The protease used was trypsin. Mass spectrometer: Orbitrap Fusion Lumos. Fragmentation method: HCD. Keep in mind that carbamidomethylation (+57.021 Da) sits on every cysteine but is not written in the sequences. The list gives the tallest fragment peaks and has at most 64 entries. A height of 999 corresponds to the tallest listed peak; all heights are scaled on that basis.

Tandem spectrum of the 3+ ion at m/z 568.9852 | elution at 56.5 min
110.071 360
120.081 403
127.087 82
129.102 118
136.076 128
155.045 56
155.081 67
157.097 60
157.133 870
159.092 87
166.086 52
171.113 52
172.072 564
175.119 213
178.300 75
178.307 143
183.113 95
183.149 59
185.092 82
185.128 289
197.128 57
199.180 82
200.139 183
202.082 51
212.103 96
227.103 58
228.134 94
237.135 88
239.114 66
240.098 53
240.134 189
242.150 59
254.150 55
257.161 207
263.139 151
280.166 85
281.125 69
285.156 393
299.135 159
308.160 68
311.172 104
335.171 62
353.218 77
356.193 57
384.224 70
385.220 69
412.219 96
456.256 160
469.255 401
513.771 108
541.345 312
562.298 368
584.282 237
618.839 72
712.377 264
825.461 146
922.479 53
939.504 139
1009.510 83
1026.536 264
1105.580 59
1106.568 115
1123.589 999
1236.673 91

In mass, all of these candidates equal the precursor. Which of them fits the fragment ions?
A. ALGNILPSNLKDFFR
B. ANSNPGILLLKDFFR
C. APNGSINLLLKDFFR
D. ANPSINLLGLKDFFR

Answer: A (ALGNILPSNLKDFFR).

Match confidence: 99%
Ions assigned: {"1123.59": "y9", "157.13": "a2", "172.07": "GN internal", "120.08": "Imm-F", "469.26": "y3", "285.16": "LGN internal", "562.30": "y9(2+)", "185.13": "b2", "1026.54": "y8", "712.38": "y5", "584.28": "y4", "175.12": "y1", "200.14": "NI-CO internal", "299.14": "PSN internal", "825.46": "y6", "939.50": "y7", "1106.57": "y9-NH3", "513.77": "y8(2+)", "412.22": "LPSN internal", "228.13": "NI internal", "1009.51": "y8-NH3", "185.09": "PS internal", "281.13": "PSN-H2O internal", "157.10": "PS-CO internal", "242.15": "b3", "1105.58": "y9-H2O", "356.19": "b4", "922.48": "y7-NH3", "171.11": "LG internal", "202.08": "SN internal"}